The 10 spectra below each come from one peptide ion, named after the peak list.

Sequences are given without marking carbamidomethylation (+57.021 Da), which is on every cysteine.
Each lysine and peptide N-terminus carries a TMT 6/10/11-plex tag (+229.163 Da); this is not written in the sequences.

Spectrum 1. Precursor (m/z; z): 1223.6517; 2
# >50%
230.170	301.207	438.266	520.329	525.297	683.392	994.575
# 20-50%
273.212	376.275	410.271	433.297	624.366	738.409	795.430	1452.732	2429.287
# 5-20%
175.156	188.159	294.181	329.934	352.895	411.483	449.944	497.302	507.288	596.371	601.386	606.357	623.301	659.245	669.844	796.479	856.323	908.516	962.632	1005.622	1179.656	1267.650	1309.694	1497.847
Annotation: y1 at 376.28 | y2 at 433.30 | y3 at 520.33 | y4 at 683.39 | y5 at 796.48 | y7 at 994.58 | y9 at 1179.66 | b1 at 301.21 | b2 at 438.27 | b3 at 525.30 | b4 at 624.37 | b5 at 738.41 | b6 at 795.43 | b7 at 908.52 | b10 at 1267.65 | b11²⁺ at 669.84 | b12 at 1452.73 | b3-H2O at 507.29 | b4-H2O at 606.36 | a1 at 273.21 | a2 at 410.27 | a3 at 497.30 | a4 at 596.37 | whole tag at 230.17
Leading candidate: AHSVNGITEEANPTIYSGK
Match probability: 99%
Next best: nothing close
Modified residues: only the fixed ones | Theoretical neutral mass: 2445.2905 Da | Bonds covered: 15 of 18 | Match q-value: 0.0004

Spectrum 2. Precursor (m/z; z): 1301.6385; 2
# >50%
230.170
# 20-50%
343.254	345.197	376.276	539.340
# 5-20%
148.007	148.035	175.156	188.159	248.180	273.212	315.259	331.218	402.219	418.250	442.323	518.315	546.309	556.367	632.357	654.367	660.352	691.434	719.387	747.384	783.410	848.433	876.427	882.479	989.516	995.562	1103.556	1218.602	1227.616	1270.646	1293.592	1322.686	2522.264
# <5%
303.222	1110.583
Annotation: y1 at 376.28 | y2 at 539.34 | y3 at 654.37 | y4 at 783.41 | y5 at 882.48 | y6 at 995.56 | y7 at 1110.58 | b1 at 331.22 | b2 at 418.25 | b3 at 546.31 | b4 at 660.35 | b5 at 747.38 | b6 at 876.43 | b7 at 989.52 | b8 at 1103.56 | a1 at 303.22 | a3 at 518.32 | a4 at 632.36 | a5 at 719.39 | a6 at 848.43 | whole tag at 230.17
Leading candidate: TSQNSELNNM[Oxidation]QDLVEDYK
Match probability: 99%
Next best: nothing close
Modified residues: oxidation on M10 | Theoretical neutral mass: 2601.2634 Da | Bonds covered: 15 of 17 | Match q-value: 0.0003

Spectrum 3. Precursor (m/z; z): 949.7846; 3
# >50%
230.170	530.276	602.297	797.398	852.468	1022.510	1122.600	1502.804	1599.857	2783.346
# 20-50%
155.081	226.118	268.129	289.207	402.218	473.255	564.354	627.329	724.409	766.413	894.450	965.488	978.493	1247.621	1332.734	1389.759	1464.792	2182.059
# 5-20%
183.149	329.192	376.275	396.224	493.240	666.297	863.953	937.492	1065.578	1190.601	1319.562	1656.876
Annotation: y1 at 376.28 | y3 at 564.35 | y5 at 766.41 | y7 at 978.49 | y9 at 1464.79 | y11²⁺ at 863.95 | y15 at 2182.06 | b4 at 666.30 | b4-CH4SO at 602.30 | b10-CH4SO at 1319.56 | a1 at 289.21 | whole tag at 230.17
Leading candidate: SM[Oxidation]SDPDQDFDKEPDSDSTK
Match probability: 90%
Next best: nothing close
Modified residues: oxidation on M2 | Theoretical neutral mass: 2846.3372 Da | Bonds covered: 7 of 18 | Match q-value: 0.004

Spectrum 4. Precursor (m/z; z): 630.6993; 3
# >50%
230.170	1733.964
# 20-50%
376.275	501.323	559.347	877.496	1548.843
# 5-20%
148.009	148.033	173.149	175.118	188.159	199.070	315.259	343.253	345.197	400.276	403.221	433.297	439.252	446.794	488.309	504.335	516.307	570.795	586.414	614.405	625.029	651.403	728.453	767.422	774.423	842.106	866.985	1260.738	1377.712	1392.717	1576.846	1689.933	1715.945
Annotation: y1 at 376.28 | y2 at 504.34 | y3 at 651.40 | y5 at 877.50 | y5²⁺ at 439.25 | y11²⁺ at 774.42 | b1 at 343.25 | b2 at 400.28 | b3 at 501.32 | b4 at 614.41 | b5 at 728.45 | a1 at 315.26 | a4 at 586.41 | prec-NH3³⁺ at 625.03 | whole tag at 230.17
Leading candidate: LGTINERPEFQK
Match probability: 99%
Next best: nothing close
Modified residues: only the fixed ones | Theoretical neutral mass: 1889.0776 Da | Bonds covered: 9 of 11 | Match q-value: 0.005

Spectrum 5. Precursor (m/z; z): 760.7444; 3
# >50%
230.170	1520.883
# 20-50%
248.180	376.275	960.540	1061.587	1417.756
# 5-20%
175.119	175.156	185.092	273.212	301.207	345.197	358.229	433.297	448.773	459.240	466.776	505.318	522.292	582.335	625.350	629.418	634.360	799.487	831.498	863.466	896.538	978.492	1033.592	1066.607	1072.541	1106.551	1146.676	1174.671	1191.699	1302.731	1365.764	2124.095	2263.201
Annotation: y1 at 376.28 | y2 at 505.32 | y3 at 634.36 | y5 at 863.47 | y6 at 978.49 | y7 at 1106.55 | b1 at 345.20 | b3 at 831.50 | b4 at 960.54 | b5 at 1061.59 | b6 at 1174.67 | b7 at 1302.73 | b8 at 1417.76 | b5-H2O²⁺ at 522.29 | a5 at 1033.59 | a6 at 1146.68 | whole tag at 230.17
Leading candidate: DKEETIQDTQEEK
Match probability: 99%
Next best: nothing close
Modified residues: only the fixed ones | Theoretical neutral mass: 2279.2101 Da | Bonds covered: 10 of 12 | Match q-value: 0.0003

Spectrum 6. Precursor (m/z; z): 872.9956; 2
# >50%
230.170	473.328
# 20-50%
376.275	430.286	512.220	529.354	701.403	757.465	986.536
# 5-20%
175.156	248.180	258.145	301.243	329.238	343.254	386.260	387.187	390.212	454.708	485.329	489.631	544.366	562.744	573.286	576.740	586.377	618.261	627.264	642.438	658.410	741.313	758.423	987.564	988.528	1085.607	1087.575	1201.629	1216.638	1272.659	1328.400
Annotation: y1 at 376.28 | y2 at 473.33 | y3 at 544.37 | y4 at 658.41 | y7 at 988.53 | y9 at 1216.64 | b1 at 329.24 | b2 at 430.29 | b3 at 529.35 | b4 at 642.44 | b5 at 757.47 | b8 at 1087.58 | b9 at 1201.63 | b10 at 1272.66 | a1 at 301.24 | whole tag at 230.17
Leading candidate: VTVLDTNDNAPK
Match probability: 99%
Next best: nothing close
Modified residues: only the fixed ones | Theoretical neutral mass: 1743.9773 Da | Bonds covered: 9 of 11 | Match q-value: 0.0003

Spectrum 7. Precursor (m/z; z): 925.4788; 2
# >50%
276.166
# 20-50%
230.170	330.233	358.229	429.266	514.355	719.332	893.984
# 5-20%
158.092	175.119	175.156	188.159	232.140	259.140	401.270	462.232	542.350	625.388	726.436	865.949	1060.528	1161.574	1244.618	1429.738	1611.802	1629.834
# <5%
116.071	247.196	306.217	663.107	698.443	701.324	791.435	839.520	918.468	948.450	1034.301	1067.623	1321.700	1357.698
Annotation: y1 at 175.12 | y2 at 276.17 | y4 at 462.23 | y6 at 719.33 | y9 at 1060.53 | y10 at 1161.57 | b1 at 358.23 | b2 at 429.27 | b3 at 542.35 | y1-NH3 at 158.09 | y2-NH3 at 259.14 | y6-H2O at 701.32 | y11-CH4SO at 1244.62 | y12-CH4SO at 1357.70 | b4-CH4SO at 625.39 | b5-CH4SO at 726.44 | b6-CH4SO at 839.52 | b8-CH4SO at 1067.62 | a1 at 330.23 | a2 at 401.27 | a3 at 514.36 | whole tag at 230.17
Leading candidate: QAIM[Oxidation]TILDQEADTR
Match probability: 99%
Next best: nothing close
Modified residues: oxidation on M4 | Theoretical neutral mass: 1848.9454 Da | Bonds covered: 9 of 13 | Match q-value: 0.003

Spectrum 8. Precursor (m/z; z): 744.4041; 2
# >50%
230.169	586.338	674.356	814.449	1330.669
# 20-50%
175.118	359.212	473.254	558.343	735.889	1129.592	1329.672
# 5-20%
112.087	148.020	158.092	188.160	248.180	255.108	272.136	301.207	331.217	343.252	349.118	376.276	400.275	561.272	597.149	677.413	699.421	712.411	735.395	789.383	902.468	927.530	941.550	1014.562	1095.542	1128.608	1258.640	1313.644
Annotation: y1 at 175.12 | y5 at 561.27 | y6 at 674.36 | y7 at 789.38 | y8 at 902.47 | y10 at 1129.59 | b1 at 359.21 | b2 at 473.25 | b3 at 586.34 | b4 at 699.42 | b5 at 814.45 | b6 at 927.53 | b7 at 1014.56 | b8 at 1128.61 | y1-NH3 at 158.09 | y2-NH3 at 272.14 | a1 at 331.22 | a3 at 558.34 | prec-H2O²⁺ at 735.40 | prec-NH3²⁺ at 735.89 | imm R-NH3 at 112.09 | whole tag at 230.17
Leading candidate: ENIIDLSNANR
Match probability: 99%
Next best: nothing close
Modified residues: only the fixed ones | Theoretical neutral mass: 1486.7943 Da | Bonds covered: 9 of 10 | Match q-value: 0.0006

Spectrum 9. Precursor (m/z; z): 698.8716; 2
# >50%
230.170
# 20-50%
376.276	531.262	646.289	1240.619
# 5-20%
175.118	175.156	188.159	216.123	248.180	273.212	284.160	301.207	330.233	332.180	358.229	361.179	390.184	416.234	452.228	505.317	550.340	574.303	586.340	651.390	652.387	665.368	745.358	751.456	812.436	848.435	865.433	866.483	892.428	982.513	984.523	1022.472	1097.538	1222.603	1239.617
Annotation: y1 at 376.28 | y2 at 505.32 | y3 at 652.39 | y4 at 751.46 | y5 at 866.48 | b1 at 301.21 | b2 at 416.23 | b3 at 531.26 | b4 at 646.29 | b5 at 745.36 | b6 at 892.43 | a1 at 273.21 | whole tag at 230.17
Leading candidate: ADDDVFEK
Match probability: 99%
Next best: nothing close
Modified residues: only the fixed ones | Theoretical neutral mass: 1395.7288 Da | Bonds covered: 7 of 7 | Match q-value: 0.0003

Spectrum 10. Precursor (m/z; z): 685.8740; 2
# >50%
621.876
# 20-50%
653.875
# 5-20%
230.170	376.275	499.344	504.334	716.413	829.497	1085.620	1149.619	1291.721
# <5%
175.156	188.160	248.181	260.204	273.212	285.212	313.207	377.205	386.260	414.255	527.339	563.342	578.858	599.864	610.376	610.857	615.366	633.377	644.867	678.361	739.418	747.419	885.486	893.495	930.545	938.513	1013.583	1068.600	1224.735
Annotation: y1 at 376.28 | y2 at 504.33 | y3 at 633.38 | y5 at 893.50 | b1 at 377.21 | y3-H2O at 615.37 | y4-CH4SO at 716.41 | y5-CH4SO at 829.50 | y6-CH4SO at 930.55 | b2-CH4SO at 414.26 | b3-CH4SO at 527.34 | a3 at 563.34 | prec-CH4SO²⁺ at 653.88 | whole tag at 230.17
Leading candidate: M[Oxidation]TIM[Oxidation]EQK
Match probability: 90%
Next best: nothing close
Modified residues: oxidation on M1 and oxidation on M4 | Theoretical neutral mass: 1369.7351 Da | Bonds covered: 5 of 6 | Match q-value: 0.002

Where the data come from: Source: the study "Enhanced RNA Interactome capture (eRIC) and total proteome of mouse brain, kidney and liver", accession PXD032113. The sample was obtained from Mus musculus. Enzymatic digestion was performed using trypsin. Note that the instrument was Orbitrap Fusion Lumos.